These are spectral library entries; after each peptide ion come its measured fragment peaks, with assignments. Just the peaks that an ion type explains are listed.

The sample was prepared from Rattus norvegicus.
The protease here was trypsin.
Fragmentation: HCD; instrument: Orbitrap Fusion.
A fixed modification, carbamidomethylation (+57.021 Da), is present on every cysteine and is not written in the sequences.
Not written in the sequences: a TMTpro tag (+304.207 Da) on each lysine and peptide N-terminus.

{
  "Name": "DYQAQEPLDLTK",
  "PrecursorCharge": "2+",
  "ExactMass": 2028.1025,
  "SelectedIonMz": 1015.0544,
  "mz_array": [200.103, 305.215, 326.171, 420.242, 451.320, 552.368, 555.310, 583.305, 665.452, 683.369, 711.364, 754.405, 780.480, 782.401, 882.465, 910.460, 990.615, 1011.509, 1039.503, 1040.506, 1101.647, 1119.662, 1364.667],
  "intensity_array": [5.8, 38.4, 16.4, 78.6, 100.0, 43.3, 10.3, 29.5, 45.4, 14.8, 53.7, 7.9, 20.4, 34.0, 5.4, 33.2, 48.9, 9.2, 39.7, 45.7, 5.1, 5.2, 7.0],
  "label": ["internal QA", "intact tag", "internal PLD", "b1", "y1", "y2", "a2", "b2", "y3", "a3", "b3", "a4", "y4", "b4", "a5", "b5", "y6", "a6", "b6", "b6 13C", "y7-H2O", "y7", "b9"]
}
ID confidence: 0.99

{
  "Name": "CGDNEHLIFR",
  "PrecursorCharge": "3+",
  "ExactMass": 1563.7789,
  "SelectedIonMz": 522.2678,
  "mz_array": [120.081, 158.092, 173.056, 175.119, 223.155, 249.098, 251.150, 267.109, 305.161, 305.214, 322.187, 343.211, 364.234, 381.151, 418.245, 435.271, 437.250, 465.245, 509.223, 531.329, 548.355, 565.763, 637.293, 668.389, 685.414, 751.336, 796.446, 814.458, 852.383, 880.379, 928.500, 1100.548],
  "intensity_array": [19.1, 16.5, 5.1, 67.9, 23.8, 10.8, 28.8, 8.5, 32.0, 28.5, 38.8, 29.1, 6.3, 7.0, 6.8, 82.1, 5.1, 35.2, 27.3, 5.5, 100.0, 4.8, 47.8, 5.1, 49.4, 39.3, 7.2, 12.4, 10.7, 41.4, 12.5, 22.0],
  "label": ["imm. F", "y1-NH3", "internal GD", "y1", "internal HL-CO", "internal EH-H2O", "internal HL", "internal EH", "y2-NH3", "intact tag", "y2", "y5++", "internal HLI", "internal NEH", "y3-NH3", "y3", "a1", "b1", "b6++", "y4-NH3", "y4", "b7++", "b3", "y5-NH3", "y5", "b4", "y6-H2O", "y6", "a5", "b5", "y7", "y9"]
}
ID confidence: 0.99